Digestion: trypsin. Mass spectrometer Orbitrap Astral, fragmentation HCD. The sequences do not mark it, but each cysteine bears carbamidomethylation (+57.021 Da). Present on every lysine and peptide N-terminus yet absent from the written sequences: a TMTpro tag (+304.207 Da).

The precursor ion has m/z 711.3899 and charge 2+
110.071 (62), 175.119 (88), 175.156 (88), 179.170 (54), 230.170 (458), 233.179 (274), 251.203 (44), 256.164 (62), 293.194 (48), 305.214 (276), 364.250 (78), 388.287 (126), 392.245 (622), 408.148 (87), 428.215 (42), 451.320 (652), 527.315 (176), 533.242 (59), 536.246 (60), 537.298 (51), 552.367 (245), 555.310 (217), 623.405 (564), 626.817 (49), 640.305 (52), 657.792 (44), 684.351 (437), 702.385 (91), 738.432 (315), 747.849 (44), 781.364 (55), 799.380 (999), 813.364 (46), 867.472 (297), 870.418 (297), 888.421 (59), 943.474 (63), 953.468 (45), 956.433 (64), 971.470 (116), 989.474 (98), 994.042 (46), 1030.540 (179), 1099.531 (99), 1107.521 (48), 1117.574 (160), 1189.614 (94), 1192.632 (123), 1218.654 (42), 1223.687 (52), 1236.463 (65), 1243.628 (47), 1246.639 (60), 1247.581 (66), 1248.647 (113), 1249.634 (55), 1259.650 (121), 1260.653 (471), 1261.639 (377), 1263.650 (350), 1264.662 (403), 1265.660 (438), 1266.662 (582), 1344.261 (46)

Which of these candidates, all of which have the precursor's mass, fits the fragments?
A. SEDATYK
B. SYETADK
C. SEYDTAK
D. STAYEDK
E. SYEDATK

E (SYEDATK). The b and y ions that match come to 4 for A, 8 for B, 8 for C, 4 for D and 12 for E.

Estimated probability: 0.99
Assignments:
305.214	whole tag
364.250	a1
392.245	b1
451.320	y1
527.315	a2
537.298	b2-H2O
552.367	y2
555.310	b2
623.405	y3
684.351	b3
702.385	p-H2O^2
738.432	y4
781.364	b4-H2O
799.380	b4
867.472	y5
870.418	b5
943.474	a6
971.470	b6
1030.540	y6